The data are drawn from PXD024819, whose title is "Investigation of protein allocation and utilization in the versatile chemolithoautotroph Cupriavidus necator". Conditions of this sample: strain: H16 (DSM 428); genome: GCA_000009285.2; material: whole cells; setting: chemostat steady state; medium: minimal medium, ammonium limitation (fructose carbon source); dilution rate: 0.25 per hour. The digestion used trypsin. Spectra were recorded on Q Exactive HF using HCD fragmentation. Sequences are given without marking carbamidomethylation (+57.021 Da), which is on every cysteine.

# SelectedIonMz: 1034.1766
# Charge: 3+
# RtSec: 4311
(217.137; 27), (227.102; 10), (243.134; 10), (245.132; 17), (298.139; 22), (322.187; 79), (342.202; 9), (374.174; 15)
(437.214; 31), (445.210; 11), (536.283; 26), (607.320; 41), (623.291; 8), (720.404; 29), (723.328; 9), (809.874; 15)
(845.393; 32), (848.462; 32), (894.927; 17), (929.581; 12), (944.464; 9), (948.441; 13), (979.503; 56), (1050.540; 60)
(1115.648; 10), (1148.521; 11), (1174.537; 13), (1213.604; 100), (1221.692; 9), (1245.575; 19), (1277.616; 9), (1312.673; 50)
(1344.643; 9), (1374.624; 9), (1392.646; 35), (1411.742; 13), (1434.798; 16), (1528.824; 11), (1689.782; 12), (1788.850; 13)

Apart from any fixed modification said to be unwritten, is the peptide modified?
Yes (deamidation on N10).

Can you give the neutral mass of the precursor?
Using (m/z − 1.00728) × 3, the mass is 3099.508 Da.

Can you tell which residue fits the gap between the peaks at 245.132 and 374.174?
Observed 129.042, residue mass 129.043, matched to glutamate (E).

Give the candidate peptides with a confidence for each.
MIEAPVLHVN(+0.98)GDDPEAVVYAMQLAVDFR, probability 85%

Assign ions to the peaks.
217.137 -> a2, 227.102 -> internal PE, 243.134 -> internal IE, 245.132 -> b2, 298.139 -> internal EAP, 322.187 -> y2, 374.174 -> b3, 437.214 -> y3, 445.210 -> b4, 536.283 -> y4, 607.320 -> y5, 720.404 -> y6, 809.874 -> b15++, 845.393 -> b16++, 848.462 -> y7, 894.927 -> b17++, 944.464 -> b18++, 979.503 -> y8, 1050.540 -> y9, 1213.604 -> y10, 1277.616 -> b12, 1312.673 -> y11, 1374.624 -> b13-H2O, 1392.646 -> b13, 1411.742 -> y12, 1689.782 -> b16, 1788.850 -> b17